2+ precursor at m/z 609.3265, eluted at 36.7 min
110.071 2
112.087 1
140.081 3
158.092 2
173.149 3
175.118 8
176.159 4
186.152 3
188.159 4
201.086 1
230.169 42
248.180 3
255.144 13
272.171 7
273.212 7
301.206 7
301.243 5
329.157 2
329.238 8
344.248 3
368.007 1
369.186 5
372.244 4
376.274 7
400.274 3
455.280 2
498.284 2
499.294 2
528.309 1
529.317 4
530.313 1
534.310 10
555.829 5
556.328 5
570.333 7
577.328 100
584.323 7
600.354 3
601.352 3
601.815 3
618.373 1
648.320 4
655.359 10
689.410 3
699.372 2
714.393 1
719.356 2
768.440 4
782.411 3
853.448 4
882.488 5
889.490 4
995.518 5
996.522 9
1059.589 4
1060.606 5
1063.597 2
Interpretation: [TMT6plex]-AAM[Oxidation]EAINPR
Est. probability: 0.99
Formula: C48[13C]4H89N14[15N]O16S
Mass error: -4.3 ppm
Intensity explained: 68%
From protein: Elongator complex protein 1 (Elp1, Q7TT37)
Location: 826-834
Protein's organism: Mus musculus
Residues whose order the peaks leave open: I6-N7
Fragment assignments: 112.09 -> Imm-R-NH3, 158.09 -> y1-NH3, 175.12 -> y1, 230.17 -> whole tag, 255.14 -> y2-NH3, 272.17 -> y2, 273.21 -> a1, 301.21 -> b1, 344.25 -> a2, 369.19 -> y3-NH3, 372.24 -> b2, 455.28 -> b3-CH4SO, 499.29 -> y4, 570.33 -> y5, 577.33 -> p-CH4SO^2, 584.32 -> b4-CH4SO, 648.32 -> b4, 655.36 -> b5-CH4SO, 699.37 -> y6, 719.36 -> b5, 768.44 -> b6-CH4SO, 782.41 -> y7-CH4SO, 853.45 -> y8-CH4SO, 882.49 -> b7-CH4SO

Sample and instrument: Sample: Mus musculus. Sample details: material: CD4+ T cell blasts; extract: streptavidin affinity purification; mixed: p110δ-AviTag vs control pull-down, unstimulated vs TCR-stimulated. Cleaved with trypsin. The mass spectrometer used was Q Exactive Plus, with HCD as the fragmentation method.